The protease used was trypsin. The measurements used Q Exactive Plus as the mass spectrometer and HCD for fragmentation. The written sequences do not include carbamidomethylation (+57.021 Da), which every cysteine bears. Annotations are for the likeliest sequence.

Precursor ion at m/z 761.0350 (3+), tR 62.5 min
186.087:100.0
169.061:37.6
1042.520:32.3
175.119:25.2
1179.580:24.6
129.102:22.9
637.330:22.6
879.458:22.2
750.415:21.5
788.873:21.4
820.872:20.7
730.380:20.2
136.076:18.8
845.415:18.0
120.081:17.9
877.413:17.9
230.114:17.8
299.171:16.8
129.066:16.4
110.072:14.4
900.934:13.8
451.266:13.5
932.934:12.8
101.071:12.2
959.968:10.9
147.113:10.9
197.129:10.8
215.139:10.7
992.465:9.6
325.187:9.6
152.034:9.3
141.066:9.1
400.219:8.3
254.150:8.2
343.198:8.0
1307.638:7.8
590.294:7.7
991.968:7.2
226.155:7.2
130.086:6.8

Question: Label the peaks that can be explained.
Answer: imm(Q) at 101.071 | imm(H) at 110.072 | imm(Y) at 136.076 | b2-NH3 at 169.061 | y1 at 175.119 | b2 at 186.087 | LT-H2O internal at 197.129 | LT internal at 215.139 | TQ internal at 230.114 | b3 at 299.171 | QLT-H2O internal at 325.187 | QLT internal at 343.198 | b4 at 400.219 | y3 at 451.266 | y9++ at 590.294 | y5 at 637.330 | y6 at 750.415 | y13-CH4SO++ at 788.873 | y13++ at 820.872 | b8 at 845.415 | y14++ at 877.413 | y7 at 879.458 | y15-NH3++ at 932.934 | y16-CH4SO++ at 959.968 | y16++ at 991.968 | y16++ isotope at 992.465 | y8 at 1042.520 | y9 at 1179.580 | y10 at 1307.638

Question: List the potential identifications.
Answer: GQLTQLGM[+15.9949]EQHYELGEYIR
How sure: secure

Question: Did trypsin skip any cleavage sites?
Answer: No missed cleavages.

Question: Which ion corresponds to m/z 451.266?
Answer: The ion observed at m/z 451.266 is y3. It represents the last 3 residues (YIR), charge 1+.